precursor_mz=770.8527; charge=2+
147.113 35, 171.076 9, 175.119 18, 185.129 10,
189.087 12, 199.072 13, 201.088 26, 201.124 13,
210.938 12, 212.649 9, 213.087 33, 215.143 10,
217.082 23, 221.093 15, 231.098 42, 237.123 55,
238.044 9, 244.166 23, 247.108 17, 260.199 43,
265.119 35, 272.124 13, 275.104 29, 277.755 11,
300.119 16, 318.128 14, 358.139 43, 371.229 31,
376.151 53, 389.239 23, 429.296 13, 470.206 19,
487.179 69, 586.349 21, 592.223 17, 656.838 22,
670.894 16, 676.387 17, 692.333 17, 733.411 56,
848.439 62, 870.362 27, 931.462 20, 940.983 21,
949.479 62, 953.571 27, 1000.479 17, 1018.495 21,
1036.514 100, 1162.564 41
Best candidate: [Gln->pyro-Glu]-QYTESTDGSSIEIK [secure, 99%]
Elemental formula: C65H101N15O28
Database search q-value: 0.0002
Protein: Probable alpha,alpha-trehalose-phosphate synthase [UDP-forming] 7 (TPS7, Q9LMI0)
Marked peaks: [(147.113, "y1"), (171.076, "ST-H2O internal"), (189.087, "ST internal"), (199.072, "ES-H2O internal"), (201.124, "SI internal"), (213.087, "TE-H2O internal"), (217.082, "ES internal"), (231.098, "TE internal"), (237.123, "YT-CO internal"), (247.108, "a2"), (260.199, "y2"), (265.119, "YT internal"), (275.104, "b2"), (300.119, "TES-H2O internal"), (318.128, "TES internal"), (358.139, "b3-H2O"), (371.229, "y3-H2O"), (376.151, "b3"), (389.239, "y3"), (487.179, "b4-H2O"), (592.223, "b5"), (676.387, "y6"), (733.411, "y7"), (848.439, "y8"), (931.462, "y9-H2O"), (949.479, "y9"), (1018.495, "y10-H2O"), (1036.514, "y10")]

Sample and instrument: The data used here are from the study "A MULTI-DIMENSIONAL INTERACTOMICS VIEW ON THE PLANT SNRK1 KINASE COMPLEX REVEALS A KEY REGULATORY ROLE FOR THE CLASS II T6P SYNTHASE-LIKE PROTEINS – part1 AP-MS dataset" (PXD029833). The sample material stems from Arabidopsis thaliana. The study maps the protein interaction landscape of the plant SnRK1 kinase complex in Arabidopsis. This part holds affinity purification–mass spectrometry runs of GSrhino-tagged SnRK1 subunits and interactors, expressed in cell cultures or seedlings, with some experiments using DSP cross-linking or digitonin. Digested with trypsin.